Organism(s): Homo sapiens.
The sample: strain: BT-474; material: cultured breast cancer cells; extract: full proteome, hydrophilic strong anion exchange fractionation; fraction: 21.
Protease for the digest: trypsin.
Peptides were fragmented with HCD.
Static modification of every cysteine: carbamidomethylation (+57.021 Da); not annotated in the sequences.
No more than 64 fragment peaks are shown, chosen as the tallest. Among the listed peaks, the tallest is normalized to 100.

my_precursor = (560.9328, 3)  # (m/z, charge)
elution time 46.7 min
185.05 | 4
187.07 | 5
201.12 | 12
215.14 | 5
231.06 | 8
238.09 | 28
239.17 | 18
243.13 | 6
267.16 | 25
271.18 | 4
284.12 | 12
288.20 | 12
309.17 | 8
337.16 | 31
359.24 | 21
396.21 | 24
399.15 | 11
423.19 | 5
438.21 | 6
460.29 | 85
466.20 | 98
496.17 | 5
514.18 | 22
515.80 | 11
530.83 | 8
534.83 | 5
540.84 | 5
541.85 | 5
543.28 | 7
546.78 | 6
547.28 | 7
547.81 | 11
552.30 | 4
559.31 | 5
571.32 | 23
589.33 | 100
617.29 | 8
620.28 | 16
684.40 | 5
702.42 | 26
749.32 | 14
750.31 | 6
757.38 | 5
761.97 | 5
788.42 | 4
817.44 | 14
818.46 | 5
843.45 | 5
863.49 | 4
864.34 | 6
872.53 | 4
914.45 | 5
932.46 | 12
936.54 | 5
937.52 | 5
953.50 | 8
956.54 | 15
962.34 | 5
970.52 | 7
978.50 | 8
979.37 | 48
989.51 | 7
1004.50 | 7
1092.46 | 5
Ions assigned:
288.20 → y2
359.24 → y3
460.29 → y4
589.33 → y5
702.42 → y6
817.44 → y7
932.46 → y8
238.09 → b2
337.16 → b3
466.20 → b4
620.28 → b6
749.32 → b7
979.37 → b9
1092.46 → b10
271.18 → y2-NH3
571.32 → y5-H2O
684.40 → y6-H2O
914.45 → y8-H2O
309.17 → a3
438.21 → a4
187.07 → internal GE
215.14 → internal LE-CO
231.06 → internal DD
243.13 → internal LE
284.12 → internal EPG
399.15 → internal PGED
514.18 → internal PGEDD
Peptide call: (carb)-GHVEPGEDDLETALR
Posterior probability: 0.99
Mods: carbamylation on the N-terminus
Theoretical neutral mass: 1679.7751 Da
Mass error: +0.9 ppm
Taxon: Homo sapiens
Observed mass: 1679.777 Da